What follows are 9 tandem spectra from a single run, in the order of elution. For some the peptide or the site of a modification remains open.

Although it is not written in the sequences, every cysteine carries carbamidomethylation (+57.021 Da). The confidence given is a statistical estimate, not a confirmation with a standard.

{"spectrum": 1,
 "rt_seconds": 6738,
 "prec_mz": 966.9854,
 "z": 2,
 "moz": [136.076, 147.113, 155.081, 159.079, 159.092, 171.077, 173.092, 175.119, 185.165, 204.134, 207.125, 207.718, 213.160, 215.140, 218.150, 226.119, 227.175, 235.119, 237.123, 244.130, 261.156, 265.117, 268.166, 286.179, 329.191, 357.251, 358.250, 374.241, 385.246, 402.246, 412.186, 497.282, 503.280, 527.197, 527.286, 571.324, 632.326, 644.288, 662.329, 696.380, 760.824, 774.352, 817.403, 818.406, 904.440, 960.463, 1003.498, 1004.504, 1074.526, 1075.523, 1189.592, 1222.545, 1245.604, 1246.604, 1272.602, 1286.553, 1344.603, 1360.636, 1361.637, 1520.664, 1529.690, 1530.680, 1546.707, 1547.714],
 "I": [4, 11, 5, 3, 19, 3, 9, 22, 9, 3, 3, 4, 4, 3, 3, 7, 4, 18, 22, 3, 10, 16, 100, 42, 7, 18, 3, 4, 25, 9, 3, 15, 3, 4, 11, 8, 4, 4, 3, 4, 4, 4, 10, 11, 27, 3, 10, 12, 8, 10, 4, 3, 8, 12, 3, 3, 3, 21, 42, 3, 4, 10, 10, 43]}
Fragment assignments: b3-H2O (268.166); y14 isotope (1547.714); b3 (286.179); y13 isotope (1361.637); y8 (904.440); b4 (385.246); y13 (1360.636); W immonium (159.092); a4 (357.251); y9 isotope (1004.504); y12 isotope (1246.604); y7 isotope (818.406); y1 (147.113); y14 (1546.707); y2 (261.156); y7 (817.403); y10 isotope (1075.523); y9 (1003.498); b2 (173.092); internal LV-CO (185.165); y10 (1074.526); y12 (1245.604); b5 (571.324); b2-H2O (155.081); y5 (632.326); y3 (374.241); internal LV (213.160); y14-NH3 (1529.690); internal TL (215.140); y2-NH3 (244.130); y4 (503.280)
Top candidate: ATLVWN[Deamidated]GNAVSGQEELNK with an M+2 precursor (prob. 0.75); alternatively ATLVWNGN[Deamidated]AVSGQEELNK with an M+2 precursor (prob. 0.15)

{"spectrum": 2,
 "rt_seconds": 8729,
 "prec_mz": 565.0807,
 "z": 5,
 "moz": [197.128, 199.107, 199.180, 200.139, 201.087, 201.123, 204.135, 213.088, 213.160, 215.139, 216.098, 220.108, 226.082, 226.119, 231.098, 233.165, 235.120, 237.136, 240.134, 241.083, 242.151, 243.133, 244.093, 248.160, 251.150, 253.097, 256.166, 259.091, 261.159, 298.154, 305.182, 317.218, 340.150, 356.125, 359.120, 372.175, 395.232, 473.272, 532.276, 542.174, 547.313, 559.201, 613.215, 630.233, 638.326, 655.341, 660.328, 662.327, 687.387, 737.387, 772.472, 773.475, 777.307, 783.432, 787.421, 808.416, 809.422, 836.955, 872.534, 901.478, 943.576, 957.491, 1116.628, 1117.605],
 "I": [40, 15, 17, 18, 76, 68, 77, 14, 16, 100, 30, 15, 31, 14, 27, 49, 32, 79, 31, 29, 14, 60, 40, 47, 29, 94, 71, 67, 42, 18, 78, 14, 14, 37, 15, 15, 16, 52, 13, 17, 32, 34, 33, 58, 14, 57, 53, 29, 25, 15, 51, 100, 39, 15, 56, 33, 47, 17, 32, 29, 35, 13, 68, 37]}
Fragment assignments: b2 (201.087); y9 (1116.628); b6 (630.233); y5 (655.341); y13++ (787.421); y2 (248.160); b7 (777.307); b5 (559.201); b6-NH3 (613.215); y15++ (901.478); y11++ (687.387); b5-NH3 (542.174); y14++ (836.955); y3 (395.232); internal LEE (372.175); internal NED (359.120); y6 (783.432); y5-NH3 (638.326); y16-NH3++ (957.491)
Top candidate: AENEDAFLEEVAEEKPHVKPYFTK with an M+1 precursor (prob. 0.99)
Modified residues: none | Intensity explained: 26% | Cleavages seen: 13 of 23

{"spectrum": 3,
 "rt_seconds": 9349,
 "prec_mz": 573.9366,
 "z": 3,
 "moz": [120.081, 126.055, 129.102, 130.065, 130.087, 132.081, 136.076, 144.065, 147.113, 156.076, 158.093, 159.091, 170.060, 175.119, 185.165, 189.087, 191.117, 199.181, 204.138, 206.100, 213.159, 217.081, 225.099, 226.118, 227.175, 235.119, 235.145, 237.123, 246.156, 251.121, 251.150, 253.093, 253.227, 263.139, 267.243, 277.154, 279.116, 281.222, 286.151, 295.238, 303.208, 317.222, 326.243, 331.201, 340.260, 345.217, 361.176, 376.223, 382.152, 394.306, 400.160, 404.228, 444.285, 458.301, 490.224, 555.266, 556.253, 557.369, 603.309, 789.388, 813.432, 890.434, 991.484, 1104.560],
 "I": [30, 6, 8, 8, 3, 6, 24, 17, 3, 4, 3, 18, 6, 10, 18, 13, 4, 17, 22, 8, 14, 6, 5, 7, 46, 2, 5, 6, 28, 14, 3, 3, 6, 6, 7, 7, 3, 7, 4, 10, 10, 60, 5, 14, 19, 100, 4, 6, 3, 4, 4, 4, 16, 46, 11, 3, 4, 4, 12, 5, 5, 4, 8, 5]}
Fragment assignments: F immonium (120.081); y2 (246.156); W immonium (159.091); a2 (189.087); y5 (603.309); y4 (490.224); y1 (175.119); y8 (991.484); b2 (217.081); y6 (789.388); y9 (1104.560); internal FN[Deamidated]H (400.160); y7 (890.434); y1-NH3 (158.093)
Top candidate: DTFN[Deamidated]HLTTWLEDAR (prob. 0.95)
Modified residues: deamidation on N4 | Intensity explained: 20% | Cleavages seen: 9 of 13

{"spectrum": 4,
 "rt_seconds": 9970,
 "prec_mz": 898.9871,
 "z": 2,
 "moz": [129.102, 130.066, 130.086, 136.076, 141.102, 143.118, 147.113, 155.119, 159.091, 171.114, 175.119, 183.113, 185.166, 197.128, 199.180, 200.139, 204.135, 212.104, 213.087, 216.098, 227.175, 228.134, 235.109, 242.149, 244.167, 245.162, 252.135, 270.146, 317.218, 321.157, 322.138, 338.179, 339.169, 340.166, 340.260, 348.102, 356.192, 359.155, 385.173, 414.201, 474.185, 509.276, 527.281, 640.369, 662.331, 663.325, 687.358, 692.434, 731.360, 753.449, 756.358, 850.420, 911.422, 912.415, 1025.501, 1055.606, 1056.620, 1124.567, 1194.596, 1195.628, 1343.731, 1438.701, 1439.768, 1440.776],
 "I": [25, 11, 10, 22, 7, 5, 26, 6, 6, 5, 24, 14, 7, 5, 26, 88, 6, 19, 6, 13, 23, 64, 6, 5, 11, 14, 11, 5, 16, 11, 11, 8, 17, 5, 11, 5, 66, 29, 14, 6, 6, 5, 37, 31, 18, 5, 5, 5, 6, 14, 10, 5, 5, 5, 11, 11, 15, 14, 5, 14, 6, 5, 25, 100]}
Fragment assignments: y13 isotope (1440.776); a2 (200.139); b3 (356.192); b2 (228.134); y1 (147.113); y1-H2O (129.102); y13 (1439.768); Y immonium (136.076); b3-NH3 (339.169); y3 (317.218); internal PGTE (385.173); y9 (1055.606); y1-NH3 (130.086); b3-H2O (338.179); y6 (692.434)
Top candidate: NLQPGTEYTVYLVAVK with an M+2 precursor (prob. 0.80)

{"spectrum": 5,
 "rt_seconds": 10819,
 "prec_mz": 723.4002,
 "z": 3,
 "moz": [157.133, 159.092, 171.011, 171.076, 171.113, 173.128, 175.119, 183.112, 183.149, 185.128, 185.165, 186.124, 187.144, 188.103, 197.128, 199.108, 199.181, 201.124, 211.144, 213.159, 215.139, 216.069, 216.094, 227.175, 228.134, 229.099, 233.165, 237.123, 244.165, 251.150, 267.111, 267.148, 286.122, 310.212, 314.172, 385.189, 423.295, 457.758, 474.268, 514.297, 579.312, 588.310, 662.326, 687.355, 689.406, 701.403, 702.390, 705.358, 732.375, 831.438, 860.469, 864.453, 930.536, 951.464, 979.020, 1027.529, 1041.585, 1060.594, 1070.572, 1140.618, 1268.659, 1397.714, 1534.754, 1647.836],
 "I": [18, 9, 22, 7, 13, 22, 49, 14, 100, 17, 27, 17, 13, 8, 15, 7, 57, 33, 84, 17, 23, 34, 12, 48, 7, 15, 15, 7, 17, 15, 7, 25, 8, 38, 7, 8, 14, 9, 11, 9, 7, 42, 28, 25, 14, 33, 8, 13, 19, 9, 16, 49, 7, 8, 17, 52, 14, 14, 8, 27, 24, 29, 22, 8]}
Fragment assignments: a2 (183.149); b2 (211.144); y8 (1027.529); y7 (864.453); y1 (175.119); y5 (588.310); internal PIV (310.212); y6 (701.403); y11 (1397.714); internal IV-CO (185.165); y9 (1140.618); y10 (1268.659); y12 (1534.754); internal IV (213.159); y16++ (979.020); internal LH (251.150); internal PIVL (423.295); internal GL (171.113); y4 (474.268); b9++ (514.297); y13 (1647.836); internal LN (228.134)
Top candidate: LPPIVLHEQLYYLNGLER with an M+1 precursor (prob. 0.99)
Modified residues: none | Intensity explained: 50% | Cleavages seen: 12 of 17

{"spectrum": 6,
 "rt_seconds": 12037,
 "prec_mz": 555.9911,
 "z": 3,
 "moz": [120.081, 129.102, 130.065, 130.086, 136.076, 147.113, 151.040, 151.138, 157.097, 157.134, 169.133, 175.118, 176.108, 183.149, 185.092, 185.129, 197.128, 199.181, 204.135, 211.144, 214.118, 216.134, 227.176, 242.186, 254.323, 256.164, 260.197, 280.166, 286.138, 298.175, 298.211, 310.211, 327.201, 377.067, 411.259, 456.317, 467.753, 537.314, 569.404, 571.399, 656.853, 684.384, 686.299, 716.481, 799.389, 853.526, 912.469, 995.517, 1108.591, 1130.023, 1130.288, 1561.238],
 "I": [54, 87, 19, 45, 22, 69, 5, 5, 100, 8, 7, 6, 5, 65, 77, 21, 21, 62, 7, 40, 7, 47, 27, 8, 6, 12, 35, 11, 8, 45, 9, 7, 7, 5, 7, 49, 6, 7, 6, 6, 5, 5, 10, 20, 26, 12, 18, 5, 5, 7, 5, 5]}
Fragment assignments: a2 (157.097); y1-H2O (129.102); b2 (185.092); y1 (147.113); internal PL-CO (183.149); internal LI-CO (199.181); F immonium (120.081); y4 (456.317); y1-NH3 (130.086); b3 (298.175); internal PL (211.144); y2 (260.197); internal LI (227.176); internal IA (185.129); internal PV (197.128); internal IAA (256.164); y7 (853.526); b3-H2O (280.166); internal LIA (298.211); internal IA-CO (157.134); y2-H2O (242.186); internal LPV (310.211); internal PV-CO (169.133); b4 (411.259); y5 (569.404)
Top candidate: SPLIAAMQHFLPVLK with an M+1 precursor (prob. 0.99)
Modified residues: none | Intensity explained: 76% | Cleavages seen: 8 of 14

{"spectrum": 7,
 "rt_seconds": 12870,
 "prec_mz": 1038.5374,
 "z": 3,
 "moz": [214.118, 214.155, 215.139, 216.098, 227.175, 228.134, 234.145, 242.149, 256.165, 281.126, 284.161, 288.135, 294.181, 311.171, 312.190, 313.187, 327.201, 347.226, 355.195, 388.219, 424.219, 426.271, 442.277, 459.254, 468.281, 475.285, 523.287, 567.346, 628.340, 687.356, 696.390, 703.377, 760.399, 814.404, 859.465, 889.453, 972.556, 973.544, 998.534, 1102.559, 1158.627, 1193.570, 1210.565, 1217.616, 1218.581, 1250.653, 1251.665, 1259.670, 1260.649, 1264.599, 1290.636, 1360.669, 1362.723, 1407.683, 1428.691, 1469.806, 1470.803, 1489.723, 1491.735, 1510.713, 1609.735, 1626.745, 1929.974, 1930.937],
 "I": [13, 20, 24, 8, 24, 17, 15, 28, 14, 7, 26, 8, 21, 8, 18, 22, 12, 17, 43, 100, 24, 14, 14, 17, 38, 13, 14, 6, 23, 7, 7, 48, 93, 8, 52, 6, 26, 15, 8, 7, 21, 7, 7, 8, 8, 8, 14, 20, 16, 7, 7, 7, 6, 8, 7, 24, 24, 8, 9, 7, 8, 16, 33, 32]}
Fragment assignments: y4 (388.219); y8 (760.399); y9 (859.465); y7 (703.377); b2 (242.149); y10 (972.556); internal LT (215.139); y14 isotope (1470.803); y14 (1469.806); y11 (1158.627); internal TPL-H2O (294.181); y12 (1259.670); a2 (214.155); internal TPL (312.190); y5 (459.254); b14-NH3 (1626.745); b11-CH4SO (1217.616); internal TW (288.135); internal NT (216.098); b10 (1210.565); b11-NH3 (1264.599); b12 (1428.691); y25++ (1362.723)
Top candidate: QLM[Oxidation]DELVEHVAFNTPLTWLVGPFAPSGK with an M+1 precursor (prob. 0.85)
Modified residues: oxidation on M3 | Intensity explained: 50% | Cleavages seen: 13 of 27

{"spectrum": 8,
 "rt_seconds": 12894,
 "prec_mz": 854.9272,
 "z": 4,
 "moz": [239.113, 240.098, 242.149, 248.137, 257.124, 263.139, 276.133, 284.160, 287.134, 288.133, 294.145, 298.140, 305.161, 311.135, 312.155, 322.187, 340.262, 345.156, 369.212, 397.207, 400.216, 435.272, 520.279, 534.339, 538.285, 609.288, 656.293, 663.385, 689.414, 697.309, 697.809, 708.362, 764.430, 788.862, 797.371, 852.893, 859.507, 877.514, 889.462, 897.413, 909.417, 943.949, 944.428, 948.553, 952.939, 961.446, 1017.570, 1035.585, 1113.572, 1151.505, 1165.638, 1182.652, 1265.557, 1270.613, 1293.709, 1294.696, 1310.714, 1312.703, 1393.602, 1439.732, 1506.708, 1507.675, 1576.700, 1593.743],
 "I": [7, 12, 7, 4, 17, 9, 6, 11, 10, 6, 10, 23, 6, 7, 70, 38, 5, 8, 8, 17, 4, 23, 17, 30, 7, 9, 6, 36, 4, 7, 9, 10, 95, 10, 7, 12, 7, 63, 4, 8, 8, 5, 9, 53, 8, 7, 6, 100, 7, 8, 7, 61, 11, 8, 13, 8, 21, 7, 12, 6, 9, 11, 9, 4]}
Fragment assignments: y9 (1035.585); y6 (764.430); b3 (312.155); y7 (877.514); y10 (1182.652); y8 (948.553); y2 (322.187); y5 (663.385); y4 (534.339); y3 (435.272); internal PEA (298.140); y11 (1310.714); internal VPEA (397.207); internal QQ (257.124); b16++ (852.893); a3 (284.160); b7 (708.362); b15++ (788.862); internal SAQ (287.134); b3-H2O (294.145); b6 (609.288); b15 (1576.700); b18-NH3++ (944.428); b18++ (952.939); b17++ (909.417); y10-NH3 (1165.638); y7-H2O (859.507); internal QL (242.149); internal QF (276.133); y9-H2O (1017.570); y2-NH3 (305.161); b18-H2O++ (943.949); internal QF-CO (248.137); internal QLSA (400.216)
Top candidate: DPVPEAVSGDMHNLNQLSAQQFSALTEVLFR with an M+3 precursor (prob. 0.95)
Modified residues: none | Intensity explained: 77% | Cleavages seen: 17 of 30

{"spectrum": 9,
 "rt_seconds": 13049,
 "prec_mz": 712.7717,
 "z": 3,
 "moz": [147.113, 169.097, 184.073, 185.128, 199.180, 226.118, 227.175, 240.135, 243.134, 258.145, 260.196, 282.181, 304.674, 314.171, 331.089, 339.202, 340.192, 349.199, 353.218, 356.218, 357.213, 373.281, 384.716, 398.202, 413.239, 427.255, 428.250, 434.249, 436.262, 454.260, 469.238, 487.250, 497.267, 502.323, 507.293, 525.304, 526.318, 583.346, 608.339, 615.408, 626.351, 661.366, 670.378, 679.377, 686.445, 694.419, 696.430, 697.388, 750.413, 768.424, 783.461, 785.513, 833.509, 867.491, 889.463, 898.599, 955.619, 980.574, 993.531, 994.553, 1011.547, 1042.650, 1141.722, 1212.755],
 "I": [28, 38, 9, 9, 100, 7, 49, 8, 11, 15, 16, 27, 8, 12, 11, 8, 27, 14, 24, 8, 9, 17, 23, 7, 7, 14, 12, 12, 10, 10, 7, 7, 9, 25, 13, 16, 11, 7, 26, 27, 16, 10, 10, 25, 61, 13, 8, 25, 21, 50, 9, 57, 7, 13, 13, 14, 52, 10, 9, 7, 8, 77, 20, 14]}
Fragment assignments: a2 (199.180); y10 (1042.650); y6 (686.445); y7 (785.513); y9 (955.619); b2 (227.175); internal PA (169.097); y1 (147.113); y5 (615.408); internal IPA (282.181); y4 (502.323); internal PAIA (353.218); y11 (1141.722); y3 (373.281); y2 (260.196); internal PAIATA (525.304); internal AVS (258.145); y8 (898.599); internal ALEL (427.255); y12 (1212.755); internal ALE (314.171); internal LE (243.134); internal AI (185.128); internal AIAT (357.213); internal AVS-H2O (240.135); internal LEL (356.218); internal VALE (413.239)
Top candidate: IIPAIATATAAVSGLVALELIK with an M+1 precursor (prob. 0.99)
Modified residues: none | Intensity explained: 60% | Cleavages seen: 13 of 21

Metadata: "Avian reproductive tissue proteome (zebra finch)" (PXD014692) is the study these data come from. Species: Taeniopygia guttata. The study characterises the germline-restricted chromosome (GRC) of the zebra finch and tests whether GRC-linked gene paralogs are translated. Testes from seven males and ovaries from two females were analysed by gel-fractionated shotgun proteomics, searching for peptides specific to GRC-linked versus autosomal paralogs. Gonads dounced in RIPA buffer, 150 µg protein run on NuPAGE gel, 4 molecular-weight fractions per sample, in-gel trypsin digestion, StageTip desalting; EASY-nLC 1200 C18 215-min gradient, Q Exactive HF Top20 DDA, MaxQuant LFQ. Recorded for this sample: run type: fraction series; extract: RIPA buffer protein extract, SDS-PAGE in-gel tryptic digest. Proteins were digested with trypsin. Precursors were fragmented using HCD.